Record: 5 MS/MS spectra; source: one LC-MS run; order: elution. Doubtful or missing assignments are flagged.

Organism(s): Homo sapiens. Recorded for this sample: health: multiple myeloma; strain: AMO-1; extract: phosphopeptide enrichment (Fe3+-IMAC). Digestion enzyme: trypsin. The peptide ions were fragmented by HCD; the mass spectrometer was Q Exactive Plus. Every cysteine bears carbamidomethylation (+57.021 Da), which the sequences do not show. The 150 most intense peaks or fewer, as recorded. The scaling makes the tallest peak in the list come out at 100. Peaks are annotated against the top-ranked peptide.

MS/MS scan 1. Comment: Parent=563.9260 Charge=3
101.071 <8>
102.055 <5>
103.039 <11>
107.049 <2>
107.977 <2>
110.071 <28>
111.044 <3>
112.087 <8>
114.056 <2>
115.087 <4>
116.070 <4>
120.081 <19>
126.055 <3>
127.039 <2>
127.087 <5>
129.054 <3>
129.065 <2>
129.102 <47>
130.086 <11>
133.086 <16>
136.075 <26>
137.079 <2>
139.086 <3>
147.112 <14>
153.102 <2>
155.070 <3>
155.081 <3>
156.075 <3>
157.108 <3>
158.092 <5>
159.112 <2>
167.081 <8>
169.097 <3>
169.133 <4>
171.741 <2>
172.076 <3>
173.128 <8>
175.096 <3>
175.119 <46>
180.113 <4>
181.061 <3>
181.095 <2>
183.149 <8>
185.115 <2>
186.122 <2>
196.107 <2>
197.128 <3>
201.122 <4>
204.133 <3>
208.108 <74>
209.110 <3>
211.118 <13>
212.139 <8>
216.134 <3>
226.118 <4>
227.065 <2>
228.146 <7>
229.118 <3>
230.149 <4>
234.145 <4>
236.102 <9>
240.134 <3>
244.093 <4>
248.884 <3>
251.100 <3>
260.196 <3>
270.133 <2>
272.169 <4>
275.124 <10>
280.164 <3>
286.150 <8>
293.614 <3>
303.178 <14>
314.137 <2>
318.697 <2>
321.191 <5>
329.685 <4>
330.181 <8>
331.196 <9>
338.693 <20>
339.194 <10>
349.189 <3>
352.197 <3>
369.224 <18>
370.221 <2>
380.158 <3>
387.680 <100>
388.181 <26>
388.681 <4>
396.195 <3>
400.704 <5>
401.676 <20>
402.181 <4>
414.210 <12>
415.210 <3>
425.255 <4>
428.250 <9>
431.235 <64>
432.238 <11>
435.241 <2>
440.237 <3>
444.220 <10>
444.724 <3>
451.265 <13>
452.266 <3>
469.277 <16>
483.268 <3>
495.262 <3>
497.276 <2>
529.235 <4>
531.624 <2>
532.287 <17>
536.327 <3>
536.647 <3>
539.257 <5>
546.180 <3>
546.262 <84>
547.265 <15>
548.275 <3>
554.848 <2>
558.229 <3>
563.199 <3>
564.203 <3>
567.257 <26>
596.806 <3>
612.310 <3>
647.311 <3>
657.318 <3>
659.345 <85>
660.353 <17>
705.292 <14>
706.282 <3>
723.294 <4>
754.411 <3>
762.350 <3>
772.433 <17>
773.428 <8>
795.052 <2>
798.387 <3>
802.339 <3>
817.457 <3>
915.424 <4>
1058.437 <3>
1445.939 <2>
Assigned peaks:
101.071	Imm-Q
112.087	Imm-R-NH3
157.108	y1-H2O
158.092	y1-NH3
175.119	y1
212.139	b2-H2O
230.149	b2
275.124	b5-H2O(2+)
286.150	y2-NH3
303.178	y2
330.181	y5(2+)
414.210	y3-NH3
415.210	y3-NH3 M+1
431.235	y3
432.238	y3 M+1
435.241	y7(2+)
469.277	b5-H3PO4
529.235	y4-NH3
539.257	a5
546.262	y4
547.265	y4 M+1
567.257	b5
647.311	y11(2+)
659.345	y5
660.353	y5 M+1
754.411	y6-H2O
772.433	y6
Interpretation: KTS[Phospho]AVSS[Phospho]PLLDQQR - 65% or KTS[Phospho]AVS[Phospho]SPLLDQQR - 25%
Localization is not certain.
Organism: Homo sapiens

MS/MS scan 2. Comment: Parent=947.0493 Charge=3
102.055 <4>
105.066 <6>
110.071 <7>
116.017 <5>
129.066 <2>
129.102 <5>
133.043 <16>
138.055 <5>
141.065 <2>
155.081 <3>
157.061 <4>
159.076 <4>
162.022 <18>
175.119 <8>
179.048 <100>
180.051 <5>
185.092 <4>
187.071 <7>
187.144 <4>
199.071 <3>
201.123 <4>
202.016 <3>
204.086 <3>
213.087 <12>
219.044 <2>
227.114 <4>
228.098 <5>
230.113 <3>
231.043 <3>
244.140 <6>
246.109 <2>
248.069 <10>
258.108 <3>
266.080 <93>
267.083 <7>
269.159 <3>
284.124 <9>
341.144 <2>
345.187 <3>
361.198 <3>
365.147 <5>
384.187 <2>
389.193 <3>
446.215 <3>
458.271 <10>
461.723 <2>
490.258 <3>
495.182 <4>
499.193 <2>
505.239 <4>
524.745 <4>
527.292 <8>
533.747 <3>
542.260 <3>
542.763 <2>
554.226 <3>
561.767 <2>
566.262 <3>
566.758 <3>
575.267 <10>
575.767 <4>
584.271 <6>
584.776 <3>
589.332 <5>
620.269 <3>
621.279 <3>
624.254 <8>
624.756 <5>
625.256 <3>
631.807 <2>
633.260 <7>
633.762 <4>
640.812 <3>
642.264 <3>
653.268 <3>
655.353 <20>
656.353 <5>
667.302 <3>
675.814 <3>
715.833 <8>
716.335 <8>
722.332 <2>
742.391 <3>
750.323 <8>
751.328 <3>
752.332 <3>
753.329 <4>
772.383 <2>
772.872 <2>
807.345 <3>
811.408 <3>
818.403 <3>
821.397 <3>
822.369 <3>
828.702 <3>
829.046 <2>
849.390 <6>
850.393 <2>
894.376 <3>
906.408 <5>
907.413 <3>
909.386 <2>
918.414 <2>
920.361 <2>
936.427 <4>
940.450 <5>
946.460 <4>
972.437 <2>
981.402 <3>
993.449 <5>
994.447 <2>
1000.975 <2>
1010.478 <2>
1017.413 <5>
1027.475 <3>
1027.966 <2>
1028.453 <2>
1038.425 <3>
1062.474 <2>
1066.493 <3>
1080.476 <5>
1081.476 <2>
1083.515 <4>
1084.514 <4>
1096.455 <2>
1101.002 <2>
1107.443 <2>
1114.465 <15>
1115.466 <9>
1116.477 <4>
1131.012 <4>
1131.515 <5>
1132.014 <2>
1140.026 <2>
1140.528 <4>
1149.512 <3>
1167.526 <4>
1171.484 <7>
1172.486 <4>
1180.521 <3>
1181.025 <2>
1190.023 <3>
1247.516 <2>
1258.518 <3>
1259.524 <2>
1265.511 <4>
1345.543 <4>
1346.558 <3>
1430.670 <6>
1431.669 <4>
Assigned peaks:
102.055	Imm-E
110.071	Imm-H
133.043	Imm-C(cam)
141.065	int. GT-H2O
155.081	int. GP
159.076	int. GT
179.048	y1
180.051	y1 M+1
201.123	int. LS
227.114	b2-NH3
228.098	int. SGT-H2O
244.140	b2
246.109	int. SGT
248.069	y2-H2O
266.080	y2
267.083	y2 M+1
345.187	b3
365.147	y3
389.193	int. PPGH
458.271	b4
495.182	b8-H2O(2+)
499.193	int. HTME
527.292	b5-H3PO4
621.279	int. PPGHTM
642.264	b12-H3PO4(2+)
653.268	int. PGHTME
655.353	b6-H3PO4
656.353	b6-H3PO4 M+1
753.329	b6
909.386	b8-H3PO4
920.361	y8
1017.413	y9
1038.425	b9-H3PO4
1096.455	y10-H2O
1114.465	y10
1115.466	y10 M+1
1116.477	y10 M+2
1171.484	y11
1172.486	y11 M+1
1258.518	y12
1259.524	y12 M+1
1345.543	y13
Interpretation: SRTLS[Phospho]QSS[Phospho]ESGTLSSGPPGHTMEVSC - 35% or SRTLS[Phospho]QSSESGT[Phospho]LSSGPPGHTMEVSC - 30% or SRTLS[Phospho]QSSES[Phospho]GTLSSGPPGHTMEVSC - 15% or SRTLS[Phospho]QS[Phospho]SESGTLSSGPPGHTMEVSC - 10%
Localization is not certain.
Organism: Homo sapiens

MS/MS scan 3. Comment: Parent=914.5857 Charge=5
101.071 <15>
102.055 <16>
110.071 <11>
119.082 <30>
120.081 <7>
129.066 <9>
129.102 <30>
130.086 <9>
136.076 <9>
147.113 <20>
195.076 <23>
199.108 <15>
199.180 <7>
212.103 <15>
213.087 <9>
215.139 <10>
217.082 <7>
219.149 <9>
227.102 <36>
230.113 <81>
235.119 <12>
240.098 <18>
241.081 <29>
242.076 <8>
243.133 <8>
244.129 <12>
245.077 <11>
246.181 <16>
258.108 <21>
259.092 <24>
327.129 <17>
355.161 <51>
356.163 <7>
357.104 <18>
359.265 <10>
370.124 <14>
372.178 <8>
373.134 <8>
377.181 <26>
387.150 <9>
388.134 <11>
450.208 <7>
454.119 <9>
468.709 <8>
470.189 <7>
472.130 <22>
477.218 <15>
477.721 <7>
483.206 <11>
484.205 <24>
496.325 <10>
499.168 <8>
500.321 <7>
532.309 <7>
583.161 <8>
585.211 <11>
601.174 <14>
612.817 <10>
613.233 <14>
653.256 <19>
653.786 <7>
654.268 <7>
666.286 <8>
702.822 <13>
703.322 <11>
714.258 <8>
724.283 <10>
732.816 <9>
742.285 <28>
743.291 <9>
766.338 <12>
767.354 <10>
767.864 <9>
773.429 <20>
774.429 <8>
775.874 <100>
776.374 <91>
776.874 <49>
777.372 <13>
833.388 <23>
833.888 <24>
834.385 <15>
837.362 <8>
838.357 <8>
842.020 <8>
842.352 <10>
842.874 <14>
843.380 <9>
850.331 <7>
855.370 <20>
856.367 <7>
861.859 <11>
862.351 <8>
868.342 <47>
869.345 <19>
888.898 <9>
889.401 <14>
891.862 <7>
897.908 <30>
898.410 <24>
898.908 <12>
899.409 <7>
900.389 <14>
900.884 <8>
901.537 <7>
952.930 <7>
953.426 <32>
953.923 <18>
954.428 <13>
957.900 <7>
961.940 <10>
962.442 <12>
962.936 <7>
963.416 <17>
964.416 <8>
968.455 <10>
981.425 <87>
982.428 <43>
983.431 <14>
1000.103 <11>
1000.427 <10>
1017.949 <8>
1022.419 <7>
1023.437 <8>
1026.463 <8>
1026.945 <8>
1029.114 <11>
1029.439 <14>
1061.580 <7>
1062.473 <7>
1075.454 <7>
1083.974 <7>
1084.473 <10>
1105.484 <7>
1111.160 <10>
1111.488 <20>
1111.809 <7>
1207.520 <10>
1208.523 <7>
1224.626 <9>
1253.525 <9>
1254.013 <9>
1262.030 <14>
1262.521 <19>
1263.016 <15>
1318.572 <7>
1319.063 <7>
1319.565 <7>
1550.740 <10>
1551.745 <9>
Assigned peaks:
101.071	Imm-Q
102.055	Imm-E
110.071	Imm-H
129.102	y1-H2O
130.086	y1-NH3
136.076	Imm-Y
147.113	y1
246.181	y2
327.129	int. DPN
355.161	int. PEQ
356.163	int. PEQ M+1
359.265	y3
370.124	int. EEE-H2O
372.178	int. EEI
373.134	int. DEQ
387.150	int. EQE
388.134	int. EEE
450.208	b5
470.189	int. QEDP
484.205	int. PEQE
496.325	y4
612.817	y10(2+)
653.256	int. PHSESD
666.286	b7
732.816	b14(2+)
742.285	int. PEQEEE
743.291	int. PEQEEE M+1
767.354	y13-NH3(2+)
773.429	y7
774.429	y7 M+1
775.874	y13(2+)
776.374	y13(2+) M+1
776.874	y13(2+) M+2
777.372	y13(2+) M+3
833.388	y14(2+)
833.888	y14(2+) M+1
834.385	y14(2+) M+2
850.331	b9-H2O
861.859	b16(2+)
868.342	b9
869.345	b9 M+1
888.898	y15-H2O(2+)
889.401	y15-NH3(2+)
897.908	y15(2+)
898.410	y15(2+) M+1
898.908	y15(2+) M+2
899.409	y15(2+) M+3
952.930	y16-H2O(2+)
953.426	y16-NH3(2+)
953.923	y16-NH3(2+) M+1
954.428	y16-NH3(2+) M+2
961.940	y16(2+)
962.442	y16(2+) M+1
962.936	y16(2+) M+2
963.416	b10-H2O
964.416	b10-H2O M+1
981.425	b10
982.428	b10 M+1
983.431	b10 M+2
1017.949	y17-NH3(2+)
1026.463	y17(2+)
1075.454	y18-NH3(2+)
1083.974	y18(2+)
1084.473	y18(2+) M+1
1207.520	b12
1208.523	b12 M+1
1224.626	y10
1262.030	y22-H3PO4(2+)
1262.521	y22-H3PO4(2+) M+1
1263.016	y22-H3PO4(2+) M+2
1550.740	y13
1551.745	y13 M+1
Interpretation: GSAPHSESDLPEQEEEILGS[Phospho]DDDEQEDPNDYCKGGYHLVK - 90%
Cleavages seen: 19 of 39
Organism: Homo sapiens
Order not shown by the fragments: G1-H5, S6-E7, S8-D9, P11-E12, Q13-E14, I17-D22, P28-D30, Y31-K33, G34-Y36

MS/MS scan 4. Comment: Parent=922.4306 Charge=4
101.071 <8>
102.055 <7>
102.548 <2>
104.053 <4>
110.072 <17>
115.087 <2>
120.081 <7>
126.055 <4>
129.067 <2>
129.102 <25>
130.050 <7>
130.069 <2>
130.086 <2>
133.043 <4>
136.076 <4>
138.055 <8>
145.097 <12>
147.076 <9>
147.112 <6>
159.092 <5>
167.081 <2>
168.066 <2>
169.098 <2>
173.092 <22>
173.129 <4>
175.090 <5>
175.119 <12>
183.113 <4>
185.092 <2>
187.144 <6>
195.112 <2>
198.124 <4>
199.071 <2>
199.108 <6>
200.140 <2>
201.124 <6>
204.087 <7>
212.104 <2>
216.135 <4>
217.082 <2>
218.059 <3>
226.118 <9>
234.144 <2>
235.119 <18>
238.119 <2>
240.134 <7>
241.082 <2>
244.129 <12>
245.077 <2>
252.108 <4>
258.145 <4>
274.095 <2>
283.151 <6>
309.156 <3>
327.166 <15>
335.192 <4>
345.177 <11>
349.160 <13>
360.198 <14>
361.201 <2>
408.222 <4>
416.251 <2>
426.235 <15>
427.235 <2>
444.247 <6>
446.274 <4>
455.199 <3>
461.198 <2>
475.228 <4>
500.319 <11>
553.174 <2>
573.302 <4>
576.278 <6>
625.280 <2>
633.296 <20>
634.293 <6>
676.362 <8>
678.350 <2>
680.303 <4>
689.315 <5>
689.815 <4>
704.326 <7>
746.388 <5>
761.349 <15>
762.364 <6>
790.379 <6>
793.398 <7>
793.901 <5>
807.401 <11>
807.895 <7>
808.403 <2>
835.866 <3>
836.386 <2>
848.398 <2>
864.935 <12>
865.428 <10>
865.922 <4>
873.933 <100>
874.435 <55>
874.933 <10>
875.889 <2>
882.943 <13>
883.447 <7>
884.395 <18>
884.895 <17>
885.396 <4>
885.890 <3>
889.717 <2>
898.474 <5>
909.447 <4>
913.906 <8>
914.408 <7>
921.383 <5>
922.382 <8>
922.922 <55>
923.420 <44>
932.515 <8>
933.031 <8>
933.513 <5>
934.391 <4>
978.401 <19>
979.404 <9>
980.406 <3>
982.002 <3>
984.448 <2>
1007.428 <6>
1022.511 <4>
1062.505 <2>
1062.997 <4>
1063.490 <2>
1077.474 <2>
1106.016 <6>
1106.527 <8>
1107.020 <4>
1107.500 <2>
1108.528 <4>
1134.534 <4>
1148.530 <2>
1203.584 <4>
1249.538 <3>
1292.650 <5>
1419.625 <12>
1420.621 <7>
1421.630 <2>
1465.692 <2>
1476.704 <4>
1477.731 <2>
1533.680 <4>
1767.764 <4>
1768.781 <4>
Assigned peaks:
101.071	Imm-Q
102.055	Imm-E
110.072	Imm-H
120.081	Imm-F
133.043	Imm-C(cam)
145.097	a2
173.092	b2
175.119	y1
216.135	a3
226.118	b3-H2O
238.119	y4(2+)
240.134	int. GVT-H2O
244.129	b3
258.145	int. GVT
327.166	b4-H2O
345.177	b4
349.160	int. PHN
360.198	y3
361.201	y3 M+1
416.251	a5
426.235	b5-H2O
427.235	b5-H2O M+1
444.247	b5
461.198	y9(2+)
475.228	y4
573.302	b6-H2O
576.278	y5
625.280	b11(2+)
633.296	y6
634.293	y6 M+1
678.350	b7
680.303	b12-H2O(2+)
689.315	b12(2+)
689.815	b12(2+) M+1
704.326	y7
761.349	y8
835.866	y17(2+)
875.889	y18-NH3(2+)
884.395	y18(2+)
884.895	y18(2+) M+1
885.396	y18(2+) M+2
885.890	y18(2+) M+3
978.401	y10
979.404	y10 M+1
980.406	y10 M+2
984.448	y20(2+)
1022.511	b10-H3PO4
1062.505	y22(2+)
1062.997	y22(2+) M+1
1063.490	y22(2+) M+2
1077.474	y11
1106.016	y23(2+)
1106.527	y23(2+) M+1
1107.020	y23(2+) M+2
1134.534	b21(2+)
1148.530	y12
1249.538	b11
1419.625	y15
1420.621	y15 M+1
1421.630	y15 M+2
1476.704	b13
1533.680	y16
1767.764	y18
1768.781	y18 M+1
Interpretation: TAATVFSKS[Phospho]FEQVSGVTVPHNPSSAVGCGAGTDANR - 55% or TAATVFS[Phospho]KSFEQVSGVTVPHNPSSAVGCGAGTDANR - 40%
Localization is not certain.
Organism: Homo sapiens

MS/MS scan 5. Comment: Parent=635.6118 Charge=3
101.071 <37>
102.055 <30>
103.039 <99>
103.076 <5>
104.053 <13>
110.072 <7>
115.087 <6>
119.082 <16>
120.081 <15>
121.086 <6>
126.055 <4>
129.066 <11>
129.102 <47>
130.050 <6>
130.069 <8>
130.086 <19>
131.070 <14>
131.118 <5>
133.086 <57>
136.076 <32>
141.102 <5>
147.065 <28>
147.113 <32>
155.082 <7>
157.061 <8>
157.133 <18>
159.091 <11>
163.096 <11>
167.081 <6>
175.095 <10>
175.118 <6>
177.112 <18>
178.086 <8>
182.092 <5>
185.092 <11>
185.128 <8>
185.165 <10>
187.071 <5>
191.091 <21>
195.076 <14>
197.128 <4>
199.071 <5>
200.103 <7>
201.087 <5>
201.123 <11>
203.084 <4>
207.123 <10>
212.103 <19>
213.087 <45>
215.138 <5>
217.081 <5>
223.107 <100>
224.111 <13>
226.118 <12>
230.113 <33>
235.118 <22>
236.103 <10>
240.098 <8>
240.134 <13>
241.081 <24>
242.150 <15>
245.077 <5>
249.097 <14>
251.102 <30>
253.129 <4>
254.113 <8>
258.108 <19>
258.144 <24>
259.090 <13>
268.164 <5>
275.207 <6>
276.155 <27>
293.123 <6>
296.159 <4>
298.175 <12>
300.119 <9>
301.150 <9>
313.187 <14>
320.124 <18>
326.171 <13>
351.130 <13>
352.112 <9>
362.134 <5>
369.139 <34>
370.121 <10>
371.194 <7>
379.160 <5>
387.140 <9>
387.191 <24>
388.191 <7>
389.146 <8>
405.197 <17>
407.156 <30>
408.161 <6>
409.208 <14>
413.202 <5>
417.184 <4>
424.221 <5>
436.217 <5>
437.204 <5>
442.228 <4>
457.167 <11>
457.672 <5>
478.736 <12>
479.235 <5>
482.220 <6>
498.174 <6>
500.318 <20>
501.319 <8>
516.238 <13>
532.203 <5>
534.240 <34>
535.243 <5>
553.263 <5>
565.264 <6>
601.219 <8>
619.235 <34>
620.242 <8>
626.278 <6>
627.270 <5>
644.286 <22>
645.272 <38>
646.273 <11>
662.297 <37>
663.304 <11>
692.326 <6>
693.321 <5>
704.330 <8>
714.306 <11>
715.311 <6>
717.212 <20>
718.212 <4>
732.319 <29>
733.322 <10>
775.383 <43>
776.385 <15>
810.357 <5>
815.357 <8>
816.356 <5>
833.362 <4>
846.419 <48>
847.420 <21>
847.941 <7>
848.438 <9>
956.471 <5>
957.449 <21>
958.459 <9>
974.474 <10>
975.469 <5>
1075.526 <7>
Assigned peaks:
101.071	Imm-Q
102.055	Imm-E
129.102	y1-H2O
130.086	y1-NH3
136.076	Imm-Y
147.113	y1
223.107	a2
224.111	a2 M+1
251.102	b2
258.144	y2-H2O
276.155	y2
301.150	int. TQA
313.187	int. QAI
320.124	b3-H2O
326.171	int. PDI
371.194	int. IQE
387.191	y3-H2O
388.191	y3-H2O M+1
405.197	y3
407.156	b4-H3PO4
408.161	b4-H3PO4 M+1
442.228	int. AIQE
478.736	y8-H2O(2+)
479.235	y8-H2O(2+) M+1
534.240	y4
535.243	y4 M+1
619.235	b6-H3PO4
620.242	b6-H3PO4 M+1
644.286	y5-H2O
645.272	y5-NH3
646.273	y5-NH3 M+1
662.297	y5
663.304	y5 M+1
717.212	b6
718.212	b6 M+1
732.319	b7-H3PO4
733.322	b7-H3PO4 M+1
775.383	y6
776.385	y6 M+1
833.362	b8-H3PO4
846.419	y7
847.420	y7 M+1
956.471	y8-H2O
957.449	y8-NH3
958.459	y8-NH3 M+1
974.474	y8
975.469	y8 M+1
1075.526	y9
Interpretation: SYSS[Phospho]PDITQAIQEEEK - 50% or SYS[Phospho]SPDITQAIQEEEK - 45%
Localization is not certain.
Organism: Homo sapiens